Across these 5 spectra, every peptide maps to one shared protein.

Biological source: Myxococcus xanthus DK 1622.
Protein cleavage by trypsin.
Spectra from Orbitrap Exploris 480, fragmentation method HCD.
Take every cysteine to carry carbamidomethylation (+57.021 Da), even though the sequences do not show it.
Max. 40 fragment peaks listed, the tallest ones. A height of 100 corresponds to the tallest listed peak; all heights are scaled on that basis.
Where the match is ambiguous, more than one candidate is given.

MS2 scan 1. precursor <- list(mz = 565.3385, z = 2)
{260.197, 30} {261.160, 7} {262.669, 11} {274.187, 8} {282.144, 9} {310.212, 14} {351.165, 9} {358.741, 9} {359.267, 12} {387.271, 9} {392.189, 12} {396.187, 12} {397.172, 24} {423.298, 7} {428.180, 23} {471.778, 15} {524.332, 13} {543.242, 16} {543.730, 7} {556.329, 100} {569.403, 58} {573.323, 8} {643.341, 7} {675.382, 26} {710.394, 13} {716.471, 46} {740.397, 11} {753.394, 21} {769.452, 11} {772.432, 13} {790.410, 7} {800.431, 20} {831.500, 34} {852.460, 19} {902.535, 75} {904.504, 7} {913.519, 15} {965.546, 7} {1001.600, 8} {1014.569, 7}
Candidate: QVADFPLVLK 90%
Annotated peaks:
260.197,y2
282.144,b3-NH3
310.212,internal PLV
358.741,y6++
359.267,y3
396.187,b4-H2O
397.172,b4-NH3
423.298,internal PLVL
556.329,prec-H2O++
569.403,y5
716.471,y6
753.394,b7-H2O
831.500,y7
852.460,b8-H2O
902.535,y8
965.546,b9-H2O
1001.600,y9

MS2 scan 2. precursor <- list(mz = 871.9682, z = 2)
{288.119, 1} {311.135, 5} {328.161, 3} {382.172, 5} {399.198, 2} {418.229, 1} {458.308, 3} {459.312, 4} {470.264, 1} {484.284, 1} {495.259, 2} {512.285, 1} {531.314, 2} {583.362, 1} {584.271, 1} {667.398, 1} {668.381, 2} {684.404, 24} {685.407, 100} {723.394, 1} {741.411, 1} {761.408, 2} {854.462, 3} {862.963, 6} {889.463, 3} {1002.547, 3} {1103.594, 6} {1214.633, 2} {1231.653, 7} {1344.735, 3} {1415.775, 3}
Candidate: QAQALQTLQTELAEAK 99%
Annotated peaks:
311.135,b3-NH3
328.161,b3
382.172,b4-NH3
399.198,b4
418.229,y4
495.259,b5-NH3
512.285,b5
531.314,y5
761.408,y7
862.963,prec-H2O++
889.463,y8
1002.547,y9
1103.594,y10
1214.633,y11-NH3
1231.653,y11
1344.735,y12
1415.775,y13

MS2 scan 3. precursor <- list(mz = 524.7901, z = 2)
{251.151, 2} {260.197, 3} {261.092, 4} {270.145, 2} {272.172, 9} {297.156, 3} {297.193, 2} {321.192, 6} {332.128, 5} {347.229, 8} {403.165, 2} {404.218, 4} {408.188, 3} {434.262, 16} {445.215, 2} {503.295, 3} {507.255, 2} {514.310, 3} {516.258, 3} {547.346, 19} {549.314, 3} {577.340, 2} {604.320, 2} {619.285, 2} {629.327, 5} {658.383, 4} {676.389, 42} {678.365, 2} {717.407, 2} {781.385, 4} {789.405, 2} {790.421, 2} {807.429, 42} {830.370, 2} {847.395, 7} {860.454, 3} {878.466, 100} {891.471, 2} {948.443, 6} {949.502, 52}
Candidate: VAAMEISSLK 99%
Annotated peaks:
260.197,y2
261.092,internal ME
332.128,internal AME
347.229,y3
403.165,internal AAME
404.218,y7++
434.262,y4
445.215,internal AMEI
547.346,y5
658.383,y6-H2O
676.389,y6
807.429,y7
860.454,y8-H2O
878.466,y8
949.502,y9

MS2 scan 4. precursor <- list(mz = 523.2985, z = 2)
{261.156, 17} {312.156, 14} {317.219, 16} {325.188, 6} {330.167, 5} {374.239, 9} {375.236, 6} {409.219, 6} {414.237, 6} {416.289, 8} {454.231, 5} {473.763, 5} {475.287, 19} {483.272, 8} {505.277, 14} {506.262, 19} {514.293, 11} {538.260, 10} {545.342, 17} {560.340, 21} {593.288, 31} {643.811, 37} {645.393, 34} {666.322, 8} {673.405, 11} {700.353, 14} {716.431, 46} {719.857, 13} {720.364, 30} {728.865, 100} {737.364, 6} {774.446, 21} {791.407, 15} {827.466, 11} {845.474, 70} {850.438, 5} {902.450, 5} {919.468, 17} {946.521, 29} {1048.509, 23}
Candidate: VTEAGLTINK 99%
Annotated peaks:
261.156,y2
312.156,b3-H2O
330.167,b3
374.239,y3
414.237,y8-H2O++
473.763,y9++
475.287,y4
514.293,prec-H2O++
645.393,y6
716.431,y7
827.466,y8-H2O
845.474,y8
946.521,y9
Likely interfering peptide: LGITHEQACGSVGLK, 3+, precursor 523.94. Ions: y3 317.219, y4 416.289, y6 560.340, y8 791.407, b8 850.438, y9 919.468, y10 1048.509

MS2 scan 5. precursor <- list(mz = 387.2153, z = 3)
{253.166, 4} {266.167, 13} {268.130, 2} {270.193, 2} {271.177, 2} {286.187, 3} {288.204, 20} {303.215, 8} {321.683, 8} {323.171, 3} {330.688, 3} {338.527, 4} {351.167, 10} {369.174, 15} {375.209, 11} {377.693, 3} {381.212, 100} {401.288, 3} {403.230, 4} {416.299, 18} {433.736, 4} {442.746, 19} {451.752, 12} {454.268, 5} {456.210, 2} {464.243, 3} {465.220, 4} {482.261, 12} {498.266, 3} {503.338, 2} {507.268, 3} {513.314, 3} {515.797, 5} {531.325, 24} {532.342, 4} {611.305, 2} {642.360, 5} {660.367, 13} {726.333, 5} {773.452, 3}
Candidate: EKELEDLRK 99%
Annotated peaks:
266.167,y4++
270.193,internal LR
286.187,y2-NH3
303.215,y2
321.683,y5-H2O++
330.688,y5++
369.174,b3-H2O
381.212,prec-H2O+++
416.299,y3
442.746,y7-H2O++
451.752,y7++
482.261,b4-H2O
498.266,b8-H2O++
507.268,b8++
513.314,y4-H2O
515.797,y8++
531.325,y4
611.305,b5-H2O
642.360,y5-H2O
660.367,y5
726.333,b6-H2O
773.452,y6

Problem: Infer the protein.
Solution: Kinetoplast-associated protein (MXAN_2297, Q1DA05).

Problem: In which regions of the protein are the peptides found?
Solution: VTEAGLTINK (69-78), EKELEDLRK (223-231), QVADFPLVLK (232-241), VAAMEISSLK (276-285), QAQALQTLQTELAEAK (291-306).

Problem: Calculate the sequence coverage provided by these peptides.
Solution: Covered: 55 of 342 residues = 16%.